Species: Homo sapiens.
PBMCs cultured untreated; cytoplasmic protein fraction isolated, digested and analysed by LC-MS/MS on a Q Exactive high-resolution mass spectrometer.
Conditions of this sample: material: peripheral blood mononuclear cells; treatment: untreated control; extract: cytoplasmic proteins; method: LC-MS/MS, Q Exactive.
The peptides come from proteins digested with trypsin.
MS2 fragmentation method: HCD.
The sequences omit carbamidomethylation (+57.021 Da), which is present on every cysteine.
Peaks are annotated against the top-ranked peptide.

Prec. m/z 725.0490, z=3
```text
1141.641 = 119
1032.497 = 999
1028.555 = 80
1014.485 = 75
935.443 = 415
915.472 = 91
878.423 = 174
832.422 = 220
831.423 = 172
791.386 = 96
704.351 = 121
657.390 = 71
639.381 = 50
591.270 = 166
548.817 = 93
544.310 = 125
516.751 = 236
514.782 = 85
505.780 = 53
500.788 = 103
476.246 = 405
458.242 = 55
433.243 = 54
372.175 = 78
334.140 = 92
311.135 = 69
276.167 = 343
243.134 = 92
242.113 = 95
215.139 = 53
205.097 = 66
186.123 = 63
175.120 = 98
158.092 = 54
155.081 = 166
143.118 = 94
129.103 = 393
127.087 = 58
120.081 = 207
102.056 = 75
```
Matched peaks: 175.12 [y1 +R] | 276.17 [y2 +T] | 476.25 [y4 +AE] | 591.27 [y5 +D] | 704.35 [y6 +I] | 791.39 [y7 +S] | 878.42 [y8 +S] | 935.44 [y9 +G] | 1032.50 [y10 +P] | 516.75 [y10 2+] | 544.31 [b5] | 657.39 [b6 +I] | 915.47 [b8 +EE] | 458.24 [b8 2+] | 1028.56 [b9 +L] | 514.78 [b9 2+] | 1141.64 [b10 +L] | 158.09 [y1-NH3] | 1014.49 [y10-H2O] | 639.38 [b6-H2O] | 505.78 [b9-H2O 2+] | 127.09 [int. PG-CO] | 155.08 [int. PG] | 186.12 [int. GK] | 215.14 [int. IE-CO] | 242.11 [int. PGS] | 243.13 [int. IE] | 372.18 [int. IEE] | 102.06 [immonium E]
Call: KTEGKIEELLPGSSIDAETR
Match confidence: almost certain, 99%
Mods: none; Molecular formula: C92H157N25O35; Calculated mass: 2172.1274 Da; Source protein: Serpin B9 (SERPINB9, P50453); Residues: 139-158; Taxon: Homo sapiens; Residues the ladder does not order: K1-K5, A17-E18